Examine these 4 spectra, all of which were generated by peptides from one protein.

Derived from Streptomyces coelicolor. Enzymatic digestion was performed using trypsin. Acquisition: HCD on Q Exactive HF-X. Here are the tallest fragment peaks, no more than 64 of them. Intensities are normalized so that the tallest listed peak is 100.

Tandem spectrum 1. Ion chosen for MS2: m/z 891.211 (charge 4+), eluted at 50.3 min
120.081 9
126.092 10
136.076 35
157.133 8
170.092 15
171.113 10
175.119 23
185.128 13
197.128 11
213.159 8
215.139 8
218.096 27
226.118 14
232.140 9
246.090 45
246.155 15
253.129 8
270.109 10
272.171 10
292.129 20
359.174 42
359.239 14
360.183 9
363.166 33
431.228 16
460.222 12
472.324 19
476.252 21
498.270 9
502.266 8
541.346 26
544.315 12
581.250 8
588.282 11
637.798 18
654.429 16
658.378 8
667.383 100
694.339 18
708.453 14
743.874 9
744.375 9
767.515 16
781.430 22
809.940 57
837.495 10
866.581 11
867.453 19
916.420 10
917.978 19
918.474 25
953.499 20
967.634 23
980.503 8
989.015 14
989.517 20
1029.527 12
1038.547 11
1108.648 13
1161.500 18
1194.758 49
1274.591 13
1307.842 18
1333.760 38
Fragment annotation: 126.092 immonium K(ac)-NH3, 157.133 int(AI-CO), 171.113 int(VA), 175.119 y1, 185.128 int(AI), 197.128 int(IT-H2O), 213.159 int(LV), 215.139 int(IT), 218.096 a2, 226.118 int(PQ), 246.090 b2, 246.155 y2, 270.109 int(DGP), 359.174 b3, 359.239 y3, 460.222 b4, 472.324 y4, 588.282 b6, 658.378 y11-H2O++, 667.383 y11++, 708.453 y6, 781.430 y13++, 809.940 y14++, 837.495 y7, 867.453 y15++, 917.978 y16++, 918.474 y16++ iso1, 953.499 y17++, 980.503 y18-NH3++, 989.015 y18++, 989.517 y18++ iso1, 1038.547 y19++, 1108.648 y9, 1161.500 b12, 1274.591 b13, 1333.760 y11
Hits:
- NMITGAAQMDGAILVVAATDGPMPQTK[Acetyl]EHVLLAR, 0.99

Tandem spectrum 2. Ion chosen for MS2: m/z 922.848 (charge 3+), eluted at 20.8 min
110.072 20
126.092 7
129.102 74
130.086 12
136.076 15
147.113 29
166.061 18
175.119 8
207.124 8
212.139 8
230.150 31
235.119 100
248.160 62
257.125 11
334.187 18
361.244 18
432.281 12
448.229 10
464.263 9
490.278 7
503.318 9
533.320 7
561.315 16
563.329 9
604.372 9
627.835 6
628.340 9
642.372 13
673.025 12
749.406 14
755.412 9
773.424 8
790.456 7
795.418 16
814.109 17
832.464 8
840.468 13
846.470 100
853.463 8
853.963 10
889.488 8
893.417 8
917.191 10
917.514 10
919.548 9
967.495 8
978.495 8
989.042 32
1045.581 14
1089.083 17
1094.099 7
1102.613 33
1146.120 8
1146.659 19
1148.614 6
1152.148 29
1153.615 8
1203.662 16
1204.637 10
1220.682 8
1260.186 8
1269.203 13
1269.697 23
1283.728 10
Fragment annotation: 110.072 immonium H, 126.092 immonium K(ac)-NH3, 129.102 y1-H2O, 130.086 y1-NH3, 147.113 y1, 207.124 int(PH-CO), 212.139 b2-H2O, 230.150 b2, 235.119 int(PH), 248.160 y2, 334.187 int(PHV), 361.244 y3, 432.281 y4, 448.229 int(PHVN), 464.263 b4, 503.318 y5, 561.315 int(PHVNI), 563.329 b5, 604.372 y6, 628.340 b12++, 642.372 y12++, 773.424 b7-NH3, 790.456 b7, 814.109 y23+++, 846.470 y24+++, 853.463 y16++, 853.963 y16++ iso1, 919.548 y9, 989.042 y19++, 1045.581 y20++, 1094.099 y21-NH3++, 1102.613 y21++, 1146.659 y11, 1152.148 y22++, 1203.662 b23++, 1220.682 y23++, 1260.186 b24++, 1269.203 y24++, 1269.697 y24++ iso1, 1283.728 y12
Hits:
- TKPHVNIGTIGHIDHGK[Acetyl]TTLTAAITK, 0.99

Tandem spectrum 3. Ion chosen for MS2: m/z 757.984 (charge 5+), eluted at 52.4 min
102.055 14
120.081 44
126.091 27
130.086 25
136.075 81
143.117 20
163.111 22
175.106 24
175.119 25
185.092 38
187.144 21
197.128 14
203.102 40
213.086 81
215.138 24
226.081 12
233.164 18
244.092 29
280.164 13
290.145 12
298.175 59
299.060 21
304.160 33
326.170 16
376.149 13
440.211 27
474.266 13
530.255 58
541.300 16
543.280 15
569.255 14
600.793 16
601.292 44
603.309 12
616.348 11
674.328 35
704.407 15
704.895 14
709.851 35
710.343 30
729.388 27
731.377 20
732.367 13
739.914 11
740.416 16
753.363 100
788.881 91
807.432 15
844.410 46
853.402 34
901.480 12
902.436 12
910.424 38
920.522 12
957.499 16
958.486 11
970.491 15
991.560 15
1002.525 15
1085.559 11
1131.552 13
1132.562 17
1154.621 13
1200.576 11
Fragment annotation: 102.055 immonium E, 120.081 immonium F, 126.091 immonium K(ac)-NH3, 136.075 immonium Y, 143.117 immonium K(ac), 175.106 a2, 175.119 y1, 185.092 b2-H2O, 187.144 int(TL-CO), 197.128 int(TL-H2O), 203.102 b2, 213.086 int(PD), 215.138 int(TL), 226.081 int(NE-H2O), 244.092 int(NE), 298.175 b3-H2O, 304.160 y2, 326.170 int(PDI), 376.149 int(YPD), 440.211 int(PDIN), 530.255 y4, 541.300 b6-H2O, 543.280 y9++, 569.255 int(PDINE), 600.793 y10++, 601.292 y5, 674.328 y11++, 709.851 y12++, 729.388 y6, 739.914 b14++, 740.416 b14++ iso1, 753.363 y13++, 788.881 y14++, 844.410 y7, 853.402 y15++, 910.424 y16++, 957.499 y8, 1085.559 y9, 1132.562 b21-NH3++, 1200.576 y10
Hits:
- TTLTAAITK[Acetyl]VLHDAYPDINEASAFDQIDKAPEER, 0.99

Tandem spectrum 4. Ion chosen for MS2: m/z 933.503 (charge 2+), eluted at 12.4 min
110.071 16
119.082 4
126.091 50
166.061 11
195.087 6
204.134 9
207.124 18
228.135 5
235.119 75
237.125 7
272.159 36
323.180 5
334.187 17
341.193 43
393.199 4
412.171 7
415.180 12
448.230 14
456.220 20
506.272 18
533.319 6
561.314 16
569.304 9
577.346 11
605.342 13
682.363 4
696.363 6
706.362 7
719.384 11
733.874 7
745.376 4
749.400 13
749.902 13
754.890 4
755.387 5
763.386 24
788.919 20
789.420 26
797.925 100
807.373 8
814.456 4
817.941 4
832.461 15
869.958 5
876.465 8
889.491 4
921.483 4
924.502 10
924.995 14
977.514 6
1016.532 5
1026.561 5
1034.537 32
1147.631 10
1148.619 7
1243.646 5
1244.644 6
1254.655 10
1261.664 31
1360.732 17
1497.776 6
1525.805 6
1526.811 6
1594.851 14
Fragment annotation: 110.071 immonium H, 126.091 immonium K(ac)-NH3, 195.087 int(GH), 204.134 y2, 207.124 int(PH-CO), 228.135 int(NI), 235.119 int(PH), 272.159 b2, 323.180 y3-H2O, 334.187 int(PHV), 341.193 y3, 448.230 int(PHVN), 456.220 y4, 506.272 b4, 561.314 int(PHVNI), 569.304 y5, 577.346 a5, 605.342 b5, 706.362 y6, 719.384 b6, 745.376 y7-H2O, 749.400 y14++, 749.902 y14++ iso1, 754.890 b14-NH3++, 755.387 b14-NH3++ iso1, 763.386 y7, 788.919 y15-H2O++, 789.420 y15-NH3++, 797.925 y15++, 814.456 b7-H2O, 832.461 b7, 876.465 y8, 889.491 b8, 924.502 precursor-H2O++, 924.995 precursor-NH3++, 977.514 y9, 1016.532 y10-H2O, 1034.537 y10, 1147.631 y11, 1243.646 y12-H2O, 1244.644 y12-NH3, 1261.664 y12, 1360.732 y13, 1525.805 b14, 1526.811 b14 iso1, 1594.851 y15
Hits:
- TK[Acetyl]PHVNIGTIGHIDHGK, 0.98

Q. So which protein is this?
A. Elongation factor Tu-1 (tuf1, P40174).

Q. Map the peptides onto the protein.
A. TKPHVNIGTIGHIDHGK (9-25), TKPHVNIGTIGHIDHGKTTLTAAITK (9-34), TTLTAAITKVLHDAYPDINEASAFDQIDKAPEER (26-59), NMITGAAQMDGAILVVAATDGPMPQTKEHVLLAR (93-126).

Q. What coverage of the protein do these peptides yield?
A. In residues: 85 of 397, or 21%.